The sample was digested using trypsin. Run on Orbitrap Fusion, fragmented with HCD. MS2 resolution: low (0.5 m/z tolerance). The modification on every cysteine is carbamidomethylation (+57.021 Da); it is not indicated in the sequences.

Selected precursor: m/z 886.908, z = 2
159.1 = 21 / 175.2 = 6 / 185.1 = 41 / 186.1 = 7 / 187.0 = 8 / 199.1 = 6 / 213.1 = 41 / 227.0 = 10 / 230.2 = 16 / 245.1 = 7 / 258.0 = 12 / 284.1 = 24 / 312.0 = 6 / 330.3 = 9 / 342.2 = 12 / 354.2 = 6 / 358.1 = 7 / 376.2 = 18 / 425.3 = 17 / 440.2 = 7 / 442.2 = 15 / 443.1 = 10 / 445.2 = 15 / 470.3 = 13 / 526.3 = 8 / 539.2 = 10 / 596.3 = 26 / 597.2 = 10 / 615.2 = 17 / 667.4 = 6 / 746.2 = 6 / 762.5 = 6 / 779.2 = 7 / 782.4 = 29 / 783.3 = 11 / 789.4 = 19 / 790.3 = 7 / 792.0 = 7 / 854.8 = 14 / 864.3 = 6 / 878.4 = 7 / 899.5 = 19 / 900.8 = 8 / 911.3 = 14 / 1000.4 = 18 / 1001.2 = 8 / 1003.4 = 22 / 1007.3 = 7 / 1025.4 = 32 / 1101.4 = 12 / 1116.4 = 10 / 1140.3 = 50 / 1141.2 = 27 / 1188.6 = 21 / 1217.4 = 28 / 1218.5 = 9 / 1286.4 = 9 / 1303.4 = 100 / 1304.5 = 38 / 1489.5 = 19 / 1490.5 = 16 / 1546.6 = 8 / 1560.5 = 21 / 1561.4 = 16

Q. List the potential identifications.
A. IVAWYDNEWGYSNR
Confidence: confident, 99%
Competing matches: none

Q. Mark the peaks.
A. 159.1 is imm. W; 175.2 is y1; 185.1 is a2; 213.1 is b2; 284.1 is b3; 358.1 is y3-H2O; 376.2 is y3; 442.2 is a4; 470.3 is b4; 539.2 is y4; 596.3 is y5; 597.2 is y5 13C; 615.2 is b5-H2O; 782.4 is y6; 783.3 is y6 13C; 911.3 is y7; 1007.3 is y8-H2O; 1025.4 is y8; 1140.3 is y9; 1141.2 is y9 13C; 1217.4 is b10-NH3; 1218.5 is b10-NH3 13C; 1286.4 is y10-NH3; 1303.4 is y10; 1304.5 is y10 13C; 1489.5 is y11; 1490.5 is y11 13C; 1560.5 is y12; 1561.4 is y12 13C

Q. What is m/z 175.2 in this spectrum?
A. m/z: 175.2 | Ion: y1 | Description: the last residue (R), charge 1+